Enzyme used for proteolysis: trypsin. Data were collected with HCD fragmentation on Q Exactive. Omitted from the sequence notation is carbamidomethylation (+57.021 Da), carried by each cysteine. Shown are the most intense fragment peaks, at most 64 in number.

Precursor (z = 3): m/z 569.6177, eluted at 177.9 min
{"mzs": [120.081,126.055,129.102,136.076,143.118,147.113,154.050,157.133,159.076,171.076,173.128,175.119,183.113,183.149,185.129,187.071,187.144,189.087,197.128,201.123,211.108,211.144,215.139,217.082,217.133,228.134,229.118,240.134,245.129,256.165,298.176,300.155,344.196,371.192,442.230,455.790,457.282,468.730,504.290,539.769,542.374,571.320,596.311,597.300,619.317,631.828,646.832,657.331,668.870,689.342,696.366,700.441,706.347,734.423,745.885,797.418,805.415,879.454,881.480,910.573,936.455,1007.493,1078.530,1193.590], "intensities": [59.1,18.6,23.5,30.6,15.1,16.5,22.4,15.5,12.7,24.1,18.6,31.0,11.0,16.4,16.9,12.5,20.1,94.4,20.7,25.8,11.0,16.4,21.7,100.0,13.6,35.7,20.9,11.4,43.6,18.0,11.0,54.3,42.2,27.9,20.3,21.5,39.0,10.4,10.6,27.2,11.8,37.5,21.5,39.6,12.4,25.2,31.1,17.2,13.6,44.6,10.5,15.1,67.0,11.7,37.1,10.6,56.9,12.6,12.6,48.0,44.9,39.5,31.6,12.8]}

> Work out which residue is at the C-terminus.
R (arginine).

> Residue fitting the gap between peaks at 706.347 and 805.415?
The peaks are 99.068 apart, matching valine (V) with residue mass 99.068.

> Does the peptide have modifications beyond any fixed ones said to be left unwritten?
No modifications to list.

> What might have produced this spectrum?
1. SEIDALAAMVSDSNKR | very strong

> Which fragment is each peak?
175.119 (y1) | 189.087 (a2) | 217.082 (b2) | 256.165 (int(ALA)) | 300.155 (int(IDA)) | 371.192 (int(DALA)) | 468.730 (y8++) | 504.290 (y4) | 539.769 (y10++) | 596.311 (y11++) | 619.317 (y5) | 631.828 (y12++) | 689.342 (y13++) | 706.347 (y6) | 745.885 (y14++) | 805.415 (y7) | 936.455 (y8) | 1007.493 (y9) | 1078.530 (y10)

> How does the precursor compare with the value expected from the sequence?
The error is +0.5 ppm relative to the theoretical m/z of 569.6174.

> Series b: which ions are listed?
b2.

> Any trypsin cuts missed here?
Missed sites: 1, after K15.